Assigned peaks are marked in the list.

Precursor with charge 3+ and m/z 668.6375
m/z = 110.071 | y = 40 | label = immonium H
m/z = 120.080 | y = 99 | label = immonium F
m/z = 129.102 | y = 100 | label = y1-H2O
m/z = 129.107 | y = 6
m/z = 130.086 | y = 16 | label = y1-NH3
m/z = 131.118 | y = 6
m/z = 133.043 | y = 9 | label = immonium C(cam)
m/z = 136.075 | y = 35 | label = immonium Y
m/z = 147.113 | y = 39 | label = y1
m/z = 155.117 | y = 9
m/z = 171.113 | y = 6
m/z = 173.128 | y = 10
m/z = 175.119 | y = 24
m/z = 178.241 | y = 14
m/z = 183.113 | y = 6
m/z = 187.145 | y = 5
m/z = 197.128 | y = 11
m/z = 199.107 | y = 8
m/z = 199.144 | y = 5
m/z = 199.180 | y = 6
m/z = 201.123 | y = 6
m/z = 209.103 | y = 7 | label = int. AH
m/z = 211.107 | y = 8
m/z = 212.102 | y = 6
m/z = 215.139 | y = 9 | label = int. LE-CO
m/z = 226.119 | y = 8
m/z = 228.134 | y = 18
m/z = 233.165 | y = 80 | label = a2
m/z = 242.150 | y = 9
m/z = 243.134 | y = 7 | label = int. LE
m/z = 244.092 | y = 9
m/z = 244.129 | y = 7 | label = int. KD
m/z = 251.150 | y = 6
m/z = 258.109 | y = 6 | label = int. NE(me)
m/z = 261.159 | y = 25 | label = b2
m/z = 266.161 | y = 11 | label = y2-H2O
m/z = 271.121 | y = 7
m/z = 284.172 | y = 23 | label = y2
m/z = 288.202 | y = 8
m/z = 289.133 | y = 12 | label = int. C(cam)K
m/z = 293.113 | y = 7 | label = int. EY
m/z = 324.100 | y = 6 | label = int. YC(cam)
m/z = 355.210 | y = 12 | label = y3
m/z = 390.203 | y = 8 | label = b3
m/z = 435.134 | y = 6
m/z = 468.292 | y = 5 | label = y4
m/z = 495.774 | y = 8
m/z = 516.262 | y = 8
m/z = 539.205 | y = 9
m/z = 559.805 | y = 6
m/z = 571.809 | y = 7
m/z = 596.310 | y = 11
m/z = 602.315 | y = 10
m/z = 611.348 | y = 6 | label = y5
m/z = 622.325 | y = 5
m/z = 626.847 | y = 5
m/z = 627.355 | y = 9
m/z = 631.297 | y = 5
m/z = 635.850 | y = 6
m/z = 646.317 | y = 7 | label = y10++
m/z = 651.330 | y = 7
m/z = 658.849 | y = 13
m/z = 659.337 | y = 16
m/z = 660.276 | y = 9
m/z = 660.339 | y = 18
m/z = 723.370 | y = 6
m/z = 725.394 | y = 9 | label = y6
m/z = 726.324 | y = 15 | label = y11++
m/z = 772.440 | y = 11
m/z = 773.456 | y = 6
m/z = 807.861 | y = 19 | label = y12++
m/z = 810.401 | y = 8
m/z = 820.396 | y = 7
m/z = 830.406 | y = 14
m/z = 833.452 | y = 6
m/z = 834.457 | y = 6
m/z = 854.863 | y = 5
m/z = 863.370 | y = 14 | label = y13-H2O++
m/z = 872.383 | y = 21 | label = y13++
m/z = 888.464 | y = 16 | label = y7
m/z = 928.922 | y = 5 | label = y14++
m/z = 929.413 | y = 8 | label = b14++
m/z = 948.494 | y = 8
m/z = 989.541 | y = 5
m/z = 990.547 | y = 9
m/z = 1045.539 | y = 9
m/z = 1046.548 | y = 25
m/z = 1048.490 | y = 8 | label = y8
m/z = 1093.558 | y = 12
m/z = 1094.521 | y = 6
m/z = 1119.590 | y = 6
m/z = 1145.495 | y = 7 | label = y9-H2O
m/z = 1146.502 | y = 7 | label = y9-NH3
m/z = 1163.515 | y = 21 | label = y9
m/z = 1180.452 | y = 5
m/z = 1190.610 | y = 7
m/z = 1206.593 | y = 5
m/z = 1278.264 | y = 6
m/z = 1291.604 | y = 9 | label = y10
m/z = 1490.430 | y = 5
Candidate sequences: {"FLEYC(cam)KDC(cam)YNE(me)LAHK": 0.90}
PTMs: carbamidomethylation on C5, carbamidomethylation on C8 and methylation on E11
Molecular formula: C89H130N22O27S2
Calculated mass: 2002.8917 Da
Mass error: -0.5 ppm
Backbone bonds with an ion: 14 of 14
Protein: Protein translocase subunit SecE (secE, A0A0H5B2U9)
Location: 9-23
Precursor neutral mass: 2002.891 Da
Residues whose order the peaks leave open: none

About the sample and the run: The biological source of the sample is Prevotella intermedia ATCC 25611 = DSM 20706. Sample conditions: strain: ATCC 25611; medium: brain-heart infusion and tryptic soy broth with hemin, vitamin K and cysteine; time: 24 h growth. The peptides come from proteins digested with trypsin. The instrument used was Orbitrap Fusion Lumos.